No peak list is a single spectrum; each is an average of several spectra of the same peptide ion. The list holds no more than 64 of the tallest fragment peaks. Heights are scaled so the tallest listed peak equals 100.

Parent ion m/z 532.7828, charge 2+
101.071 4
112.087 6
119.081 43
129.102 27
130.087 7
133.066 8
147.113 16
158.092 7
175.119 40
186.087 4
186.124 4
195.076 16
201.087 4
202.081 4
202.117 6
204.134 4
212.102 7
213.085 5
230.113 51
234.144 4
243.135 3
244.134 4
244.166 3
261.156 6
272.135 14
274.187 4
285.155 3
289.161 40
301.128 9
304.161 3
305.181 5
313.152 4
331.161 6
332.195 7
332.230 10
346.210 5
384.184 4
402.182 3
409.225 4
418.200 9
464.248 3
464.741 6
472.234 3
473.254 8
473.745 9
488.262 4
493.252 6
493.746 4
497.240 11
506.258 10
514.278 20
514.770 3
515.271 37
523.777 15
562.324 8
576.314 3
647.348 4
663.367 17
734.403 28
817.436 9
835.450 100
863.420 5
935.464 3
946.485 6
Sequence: TQTATTEGKK [99%]
PTMs: none
Chemical formula: C43H77N13O18
Theoretical neutral mass: 1063.5510 Da
Backbone bonds with an ion: 6 of 9
Residues the ladder does not order: T1-Q2, T6-E7, G8-K9
Labelled peaks:
y8	835.450
b2	230.113
y7	734.403
y1-18	129.102
y6	663.367
y1	147.113
precursor-18^2+	523.777
y3	332.230
y8-18	817.436
y9-17^2+	473.745
y9-18^2+	473.254
y5	562.324
b2-18	212.102
y1-17	130.087
b3	331.161
y9-17	946.485
a2	202.117
b2-17	213.085
imm. Q	101.071
int GK	186.124
y8-18^2+	409.225
b3-18	313.152
b4-18	384.184

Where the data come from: The specimen is from Escherichia coli. Fragmented using HCD.